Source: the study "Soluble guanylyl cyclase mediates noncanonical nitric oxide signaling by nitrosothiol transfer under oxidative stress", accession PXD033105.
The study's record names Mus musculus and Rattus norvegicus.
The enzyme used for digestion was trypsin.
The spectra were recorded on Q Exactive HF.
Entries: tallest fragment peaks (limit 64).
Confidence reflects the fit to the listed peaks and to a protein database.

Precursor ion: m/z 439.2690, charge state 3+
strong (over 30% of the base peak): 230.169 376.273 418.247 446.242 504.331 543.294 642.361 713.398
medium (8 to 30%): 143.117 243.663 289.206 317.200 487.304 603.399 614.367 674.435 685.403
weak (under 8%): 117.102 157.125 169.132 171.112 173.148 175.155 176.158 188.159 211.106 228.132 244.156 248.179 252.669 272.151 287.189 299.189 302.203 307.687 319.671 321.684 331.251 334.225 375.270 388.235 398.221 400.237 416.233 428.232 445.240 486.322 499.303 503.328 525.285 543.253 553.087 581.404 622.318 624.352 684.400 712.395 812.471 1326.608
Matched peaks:
376.27  y1 +K[TMT6plex]
504.33  y2 +Q
252.67  y2 2+
603.40  y3 +V
302.20  y3 2+
674.44  y4 +A
317.20  b1 +[TMT6plex]-S
446.24  b2 +E
543.29  b3 +P
642.36  b4 +V
713.40  b5 +A
812.47  b6 +V
486.32  y2-H2O
487.30  y2-NH3
244.16  y2-NH3 2+
428.23  b2-H2O
525.29  b3-H2O
624.35  b4-H2O
289.21  a1
418.25  a2
614.37  a4
685.40  a5
143.12  int VA-CO
171.11  int VA
228.13  int VQ
230.17  intact tag
Top hit: [TMT6plex]-SEPVAVQK[TMT6plex]
Estimated probability: 99%
PTMs: a TMT 6/10/11-plex tag on the N-terminus and a TMT 6/10/11-plex tag on K8
Formula: C53[13C]8H104N12[15N]2O17
Calculated monoisotopic mass: 1314.7913 Da
Explained intensity: 90%
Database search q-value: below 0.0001
Neutral mass: 1314.785 Da